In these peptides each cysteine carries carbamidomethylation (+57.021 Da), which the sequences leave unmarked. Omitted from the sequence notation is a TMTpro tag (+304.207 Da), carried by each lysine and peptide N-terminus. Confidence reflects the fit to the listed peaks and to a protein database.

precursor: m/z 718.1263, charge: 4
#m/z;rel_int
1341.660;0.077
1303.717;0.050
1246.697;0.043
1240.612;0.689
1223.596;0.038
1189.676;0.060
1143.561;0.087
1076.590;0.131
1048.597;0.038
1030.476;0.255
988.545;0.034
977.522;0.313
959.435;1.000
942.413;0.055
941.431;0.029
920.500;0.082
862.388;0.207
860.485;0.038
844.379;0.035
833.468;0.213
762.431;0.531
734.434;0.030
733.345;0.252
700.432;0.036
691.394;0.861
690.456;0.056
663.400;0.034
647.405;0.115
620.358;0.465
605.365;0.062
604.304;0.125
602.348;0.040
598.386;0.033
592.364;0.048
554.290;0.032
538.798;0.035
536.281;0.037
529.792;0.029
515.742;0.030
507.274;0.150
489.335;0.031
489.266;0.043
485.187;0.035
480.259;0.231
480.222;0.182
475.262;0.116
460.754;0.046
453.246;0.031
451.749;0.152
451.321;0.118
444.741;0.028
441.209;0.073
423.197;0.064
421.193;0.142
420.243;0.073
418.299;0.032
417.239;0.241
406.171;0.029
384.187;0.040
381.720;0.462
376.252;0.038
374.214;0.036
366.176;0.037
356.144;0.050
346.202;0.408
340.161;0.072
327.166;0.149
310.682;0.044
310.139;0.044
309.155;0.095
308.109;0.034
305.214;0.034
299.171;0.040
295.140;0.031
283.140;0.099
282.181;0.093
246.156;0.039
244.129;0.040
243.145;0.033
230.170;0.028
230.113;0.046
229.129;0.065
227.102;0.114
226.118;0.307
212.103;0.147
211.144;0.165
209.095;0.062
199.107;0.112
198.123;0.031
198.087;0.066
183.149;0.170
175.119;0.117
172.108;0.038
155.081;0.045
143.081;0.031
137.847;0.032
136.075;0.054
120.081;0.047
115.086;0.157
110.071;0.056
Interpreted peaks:
y1	175.119
y2	246.156
y3	374.214
y4	475.262
y5	604.304
y6	733.345
y7	862.388
y8	959.435
y8++	480.222
y9	1030.476
y9++	515.742
y10	1143.561
y11	1240.612
y12	1341.660
b1	420.243
b2	507.274
b3	620.358
b4	691.394
b5	762.431
b6	833.468
b7	920.500
b8	977.522
b9	1076.590
b10	1189.676
b11	1246.697
b12	1303.717
y2-NH3	229.129
y7-H2O	844.379
y8-H2O	941.431
y8-NH3	942.413
y11-NH3	1223.596
b2-H2O	489.266
b3-H2O	602.348
a3	592.364
a4	663.400
a5	734.434
a9	1048.597
int. AA-CO	115.086
int. AA	143.081
int. GP	155.081
int. PL-CO	183.149
int. PQ-CO	198.123
int. TP	199.107
int. PL	211.144
int. GGP	212.103
int. PQ	226.118
int. PE	227.102
int. QT	230.113
int. SGV	244.129
int. PLA	282.181
int. GPQ	283.140
int. PQT-H2O	309.155
int. PQT	327.166
int. GGPQ	340.161
int. PEE	356.144
int. GPQT	384.187
int. PEEE	485.187
cleaved tag	305.214
Plausible peptides: {"DSLAAASGVLGGPQTPLAPEEETQAR": "high"}
Modified residues: only the fixed ones
Monoisotopic mass: 2868.4790 Da
Precursor error: -1.0 ppm
Bond coverage: 24 of 25
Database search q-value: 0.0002
Protein match: Choline/ethanolamine transporter FLVCR1 (FLVCR1, Q9Y5Y0)
Residues: 55-80
Taxon: Homo sapiens
Observed mass: 2868.476 Da
Order not shown by the fragments: P13-Q14

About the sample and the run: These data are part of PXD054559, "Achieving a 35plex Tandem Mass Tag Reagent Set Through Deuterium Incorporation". The sample is from Homo sapiens. Conditions of this sample: material: cells. Peptides were produced with trypsin as the protease. Fragmentation: HCD.